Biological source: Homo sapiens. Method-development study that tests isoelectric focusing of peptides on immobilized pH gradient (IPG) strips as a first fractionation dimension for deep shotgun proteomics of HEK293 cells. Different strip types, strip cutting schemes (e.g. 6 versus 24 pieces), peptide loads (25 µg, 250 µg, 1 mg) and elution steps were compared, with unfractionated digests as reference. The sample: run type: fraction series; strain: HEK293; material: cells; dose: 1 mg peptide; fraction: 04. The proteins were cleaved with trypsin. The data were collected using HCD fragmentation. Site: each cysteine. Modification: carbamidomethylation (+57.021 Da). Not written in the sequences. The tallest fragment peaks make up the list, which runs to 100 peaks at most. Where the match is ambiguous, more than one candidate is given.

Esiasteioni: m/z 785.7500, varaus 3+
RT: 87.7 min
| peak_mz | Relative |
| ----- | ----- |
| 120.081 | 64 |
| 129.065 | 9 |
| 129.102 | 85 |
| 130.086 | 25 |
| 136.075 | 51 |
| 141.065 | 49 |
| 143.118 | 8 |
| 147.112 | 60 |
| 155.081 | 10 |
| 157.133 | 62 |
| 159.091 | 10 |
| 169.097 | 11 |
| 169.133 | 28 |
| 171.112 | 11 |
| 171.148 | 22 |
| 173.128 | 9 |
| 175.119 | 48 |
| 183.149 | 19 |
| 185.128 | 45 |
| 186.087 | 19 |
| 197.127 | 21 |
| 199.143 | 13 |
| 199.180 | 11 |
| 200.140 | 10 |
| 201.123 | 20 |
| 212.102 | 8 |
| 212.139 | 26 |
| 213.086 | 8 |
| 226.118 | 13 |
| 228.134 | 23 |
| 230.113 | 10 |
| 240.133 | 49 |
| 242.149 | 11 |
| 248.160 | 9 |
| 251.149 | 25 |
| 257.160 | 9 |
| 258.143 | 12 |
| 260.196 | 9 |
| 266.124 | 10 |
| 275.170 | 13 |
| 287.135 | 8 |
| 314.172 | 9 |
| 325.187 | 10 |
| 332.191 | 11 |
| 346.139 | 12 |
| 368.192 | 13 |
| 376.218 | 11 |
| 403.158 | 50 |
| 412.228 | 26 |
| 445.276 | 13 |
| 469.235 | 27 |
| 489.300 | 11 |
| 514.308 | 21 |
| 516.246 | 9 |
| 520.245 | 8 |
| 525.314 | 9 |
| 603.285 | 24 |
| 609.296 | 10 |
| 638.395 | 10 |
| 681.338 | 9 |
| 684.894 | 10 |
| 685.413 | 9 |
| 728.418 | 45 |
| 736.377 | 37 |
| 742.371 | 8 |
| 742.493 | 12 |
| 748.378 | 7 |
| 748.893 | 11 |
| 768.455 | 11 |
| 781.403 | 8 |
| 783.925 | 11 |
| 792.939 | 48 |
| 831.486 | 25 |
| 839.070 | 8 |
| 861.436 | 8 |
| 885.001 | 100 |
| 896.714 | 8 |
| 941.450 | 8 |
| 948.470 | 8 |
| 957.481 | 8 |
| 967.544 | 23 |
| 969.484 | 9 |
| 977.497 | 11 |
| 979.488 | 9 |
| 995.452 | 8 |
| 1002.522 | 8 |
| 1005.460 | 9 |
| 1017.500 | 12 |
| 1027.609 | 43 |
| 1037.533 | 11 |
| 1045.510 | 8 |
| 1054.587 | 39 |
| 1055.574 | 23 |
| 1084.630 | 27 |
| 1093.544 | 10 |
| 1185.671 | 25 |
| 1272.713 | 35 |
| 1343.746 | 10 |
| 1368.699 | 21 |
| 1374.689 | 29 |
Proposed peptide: (+43.01)-PVQTSAVTGQASTGPVTQIIQTK
Confidence: near certain, 99%
Modified residues: carbamylation on the N-terminus
Molecular formula: C100H171N29O36
Calculated monoisotopic mass: 2354.2442 Da
Precursor mass error: -6.8 ppm
Share of listed intensity explained: 29%
Cleavages seen: 14 of 22
Source protein: Host cell factor 1 (HCFC1, P51610)
Protein's organism: Homo sapiens
Measured neutral mass: 2354.228 Da
Residues the ladder does not order: S5-Q10, P15-V16, T17-I19
Labelled peaks: 129.102 y1-H2O; 130.086 y1-NH3; 141.065 b1; 147.112 y1; 212.139 a2; 240.133 b2; 248.160 y2; 258.143 int SAV; 287.135 int TGQ; 368.192 b3; 376.218 y3; 469.235 b4; 489.300 y4; 514.308 y9²⁺; 609.296 b6-H2O; 831.486 y7; 1027.609 y9; 1084.630 y10; 1185.671 y11; 1272.713 y12; 1343.746 y13